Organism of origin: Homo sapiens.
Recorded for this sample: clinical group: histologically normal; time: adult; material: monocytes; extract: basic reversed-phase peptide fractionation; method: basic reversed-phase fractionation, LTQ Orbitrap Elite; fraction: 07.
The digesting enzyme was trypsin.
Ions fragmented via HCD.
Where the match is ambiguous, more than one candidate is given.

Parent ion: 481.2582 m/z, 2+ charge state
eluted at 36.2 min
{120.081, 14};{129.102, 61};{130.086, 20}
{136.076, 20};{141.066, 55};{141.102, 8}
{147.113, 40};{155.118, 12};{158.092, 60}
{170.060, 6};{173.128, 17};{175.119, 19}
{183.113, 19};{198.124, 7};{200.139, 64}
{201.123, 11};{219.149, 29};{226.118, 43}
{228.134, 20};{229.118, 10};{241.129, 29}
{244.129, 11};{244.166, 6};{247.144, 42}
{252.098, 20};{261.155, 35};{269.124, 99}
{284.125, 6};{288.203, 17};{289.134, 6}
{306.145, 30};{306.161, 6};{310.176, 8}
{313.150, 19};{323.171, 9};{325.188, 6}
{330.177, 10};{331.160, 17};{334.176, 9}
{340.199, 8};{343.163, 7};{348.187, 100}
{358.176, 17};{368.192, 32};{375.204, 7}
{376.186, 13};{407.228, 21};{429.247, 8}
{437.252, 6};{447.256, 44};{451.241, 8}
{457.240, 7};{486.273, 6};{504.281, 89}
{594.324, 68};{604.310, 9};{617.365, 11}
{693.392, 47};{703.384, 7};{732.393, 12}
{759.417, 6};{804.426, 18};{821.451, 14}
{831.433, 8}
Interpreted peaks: 147.113 = y1 +K; 261.155 = y2 +N; 348.187 = y3 +S; 447.256 = y4 +V; 594.324 = y5 +F; 693.392 = y6 +V; 821.451 = y7 +Q; 141.066 = b1 +[Carbamyl]-P; 269.124 = b2 +Q; 368.192 = b3 +V; 129.102 = y1-H2O; 130.086 = y1-NH3; 244.129 = y2-NH3; 330.177 = y3-H2O; 331.160 = y3-NH3; 429.247 = y4-H2O; 804.426 = y7-NH3; 252.098 = b2-NH3; 241.129 = a2; 340.199 = a3; 200.139 = int(QV-CO); 219.149 = int(VF-CO); 228.134 = int(QV); 247.144 = int(VF); 334.176 = int(FVS); 375.204 = int(QVF); 120.081 = immonium F
Ranking:
#1 [Carbamyl]-PQVFVSNK: high, 99%
Mods: carbamylation on the N-terminus; Molecular formula: C43H68N12O13; Monoisotopic mass: 960.5029 Da; Cleavages seen: 7 of 7; Protein: Mannose-1-phosphate guanylyltransferase catalytic subunit beta (GMPPB, Q9Y5P6); Species: Homo sapiens; Observed mass: 960.502 Da